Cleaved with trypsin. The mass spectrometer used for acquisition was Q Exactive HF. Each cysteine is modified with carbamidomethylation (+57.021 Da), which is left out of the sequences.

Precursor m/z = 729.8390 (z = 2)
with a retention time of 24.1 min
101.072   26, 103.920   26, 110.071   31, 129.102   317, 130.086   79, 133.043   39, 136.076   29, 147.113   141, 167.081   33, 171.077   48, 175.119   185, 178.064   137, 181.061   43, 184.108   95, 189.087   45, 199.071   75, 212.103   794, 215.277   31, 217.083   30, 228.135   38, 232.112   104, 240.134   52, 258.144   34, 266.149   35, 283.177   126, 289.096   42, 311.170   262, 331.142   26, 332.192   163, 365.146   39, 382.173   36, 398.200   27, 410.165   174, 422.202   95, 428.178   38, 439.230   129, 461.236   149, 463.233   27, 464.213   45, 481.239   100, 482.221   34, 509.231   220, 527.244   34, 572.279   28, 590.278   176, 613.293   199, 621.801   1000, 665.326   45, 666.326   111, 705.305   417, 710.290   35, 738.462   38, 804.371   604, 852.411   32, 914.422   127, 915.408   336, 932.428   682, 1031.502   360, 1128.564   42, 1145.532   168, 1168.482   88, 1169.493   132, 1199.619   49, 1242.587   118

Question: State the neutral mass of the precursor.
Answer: 1457.663 Da, from (m/z − 1.00728) × 2.

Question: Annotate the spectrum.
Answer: [(101.072, "imm(Q)"), (129.102, "y1-18"), (130.086, "y1-17"), (147.113, "y1"), (184.108, "PN-28 internal"), (189.087, "a2"), (199.071, "b2-18"), (212.103, "PN internal"), (217.083, "b2"), (228.135, "VQ internal"), (258.144, "y2-17"), (311.170, "PNV internal"), (332.192, "y3"), (398.200, "SPNV internal"), (410.165, "b4-18"), (428.178, "b4"), (439.230, "PNVQ internal"), (461.236, "y4"), (509.231, "b5-18"), (527.244, "b5"), (590.278, "y5"), (613.293, "y11-17^2"), (621.801, "y11^2"), (665.326, "y12^2"), (705.305, "y6"), (804.371, "y7"), (914.422, "y8-18"), (915.408, "y8-17"), (932.428, "y8"), (1031.502, "y9"), (1145.532, "y10"), (1242.587, "y11")]

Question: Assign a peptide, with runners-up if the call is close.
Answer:
* ESPNVQVDEEGQK (very high)

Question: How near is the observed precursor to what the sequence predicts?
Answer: The error is 0.0 ppm, given a calculated m/z of 729.8390.

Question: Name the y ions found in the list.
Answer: y1, y3, y4, y5, y6, y7, y8, y9, y10, y11 and y12.

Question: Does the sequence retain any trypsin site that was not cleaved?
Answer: None.

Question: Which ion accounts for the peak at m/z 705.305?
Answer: The m/z 705.305 peak is y6, meaning the last 6 residues (DEEGQK), charge 1+.